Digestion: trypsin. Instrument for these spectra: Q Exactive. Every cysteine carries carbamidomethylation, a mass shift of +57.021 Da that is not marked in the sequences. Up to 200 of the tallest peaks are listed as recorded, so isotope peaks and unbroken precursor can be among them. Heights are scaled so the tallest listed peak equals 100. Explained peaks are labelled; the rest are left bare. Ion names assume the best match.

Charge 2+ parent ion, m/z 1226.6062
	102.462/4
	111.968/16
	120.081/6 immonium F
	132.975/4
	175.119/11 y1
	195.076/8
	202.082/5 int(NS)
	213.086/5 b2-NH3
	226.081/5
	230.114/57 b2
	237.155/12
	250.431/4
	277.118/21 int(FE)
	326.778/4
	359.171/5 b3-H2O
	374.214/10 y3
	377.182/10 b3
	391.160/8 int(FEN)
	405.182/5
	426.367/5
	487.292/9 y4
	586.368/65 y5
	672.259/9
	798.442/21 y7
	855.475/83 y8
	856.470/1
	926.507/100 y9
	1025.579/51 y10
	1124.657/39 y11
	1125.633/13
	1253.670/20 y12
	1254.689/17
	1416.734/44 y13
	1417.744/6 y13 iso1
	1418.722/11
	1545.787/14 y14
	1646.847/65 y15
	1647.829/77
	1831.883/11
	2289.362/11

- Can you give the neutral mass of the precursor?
  Using (m/z − 1.00728) × 2, the mass is 2451.198 Da.

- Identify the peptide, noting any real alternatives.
  TQFENSVTEYEVVAGPDVLQAR - 0.99